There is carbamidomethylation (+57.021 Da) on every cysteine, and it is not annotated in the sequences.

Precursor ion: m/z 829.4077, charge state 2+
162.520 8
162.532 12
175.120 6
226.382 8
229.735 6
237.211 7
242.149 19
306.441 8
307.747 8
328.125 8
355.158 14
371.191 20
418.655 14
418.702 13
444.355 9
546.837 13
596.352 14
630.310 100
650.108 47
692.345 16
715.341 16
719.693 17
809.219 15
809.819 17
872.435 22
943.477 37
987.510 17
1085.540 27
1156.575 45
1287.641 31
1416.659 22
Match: IQEMAAAALEPQEEK
Probability correct: 0.99
Precursor mass error: -1.2 ppm | Matched intensity: 57% | Bonds covered: 7 of 14 | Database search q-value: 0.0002
Matched peaks: y_5 630.31; y_7 872.44; y_8 943.48; y_10 1085.54; y_11 1156.58; y_12 1287.64; y_13 1416.66; b_2 242.15; b_3 371.19; b_7 715.34; EPQ internal 355.16

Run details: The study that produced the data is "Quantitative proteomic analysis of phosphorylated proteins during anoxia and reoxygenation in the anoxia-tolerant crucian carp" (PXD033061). The sample material stems from Carassius carassius. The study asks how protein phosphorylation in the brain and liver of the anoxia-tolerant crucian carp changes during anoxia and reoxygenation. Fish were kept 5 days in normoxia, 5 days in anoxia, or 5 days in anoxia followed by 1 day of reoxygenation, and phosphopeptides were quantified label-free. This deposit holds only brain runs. Experimental condition: material: brain; extract: phosphopeptides (TiO2 enrichment). Proteolysis was carried out with trypsin. Measured on Q Exactive.